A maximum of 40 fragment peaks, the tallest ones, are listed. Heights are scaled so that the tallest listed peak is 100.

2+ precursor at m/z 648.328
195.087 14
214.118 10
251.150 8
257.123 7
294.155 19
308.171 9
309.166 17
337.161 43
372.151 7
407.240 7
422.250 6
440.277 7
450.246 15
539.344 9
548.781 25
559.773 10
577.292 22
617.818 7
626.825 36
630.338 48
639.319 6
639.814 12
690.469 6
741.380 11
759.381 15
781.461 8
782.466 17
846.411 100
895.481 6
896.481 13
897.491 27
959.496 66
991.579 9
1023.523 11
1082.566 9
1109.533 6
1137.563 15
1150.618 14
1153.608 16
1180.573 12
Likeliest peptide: [Carbamyl]-VGHLSEPLMNR, 99%
PTMs: carbamylation on the N-terminus
Theoretical neutral mass: 1294.6452 Da
Explained intensity: 57%
Bond coverage: 6 of 10
Protein: FAST kinase domain-containing protein 4 (TBRG4, Q969Z0)
Taxon: Homo sapiens
Labelled peaks: 195.087 is GH internal | 251.150 is HL internal | 308.171 is GHL internal | 309.166 is a3 | 337.161 is b3 | 422.250 is a4 | 450.246 is b4 | 548.781 is y9²⁺ | 577.292 is y10²⁺ | 630.338 is y5 | 639.319 is p-H2O²⁺ | 639.814 is p-NH3²⁺ | 759.381 is y6 | 846.411 is y7 | 959.496 is y8

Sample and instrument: Origin (species): Homo sapiens. Conditions of this sample: strain: BT-474; material: cultured breast cancer cells; extract: full proteome, hydrophilic strong anion exchange fractionation; fraction: 5. Digestion: trypsin. For these spectra the fragmentation method was HCD.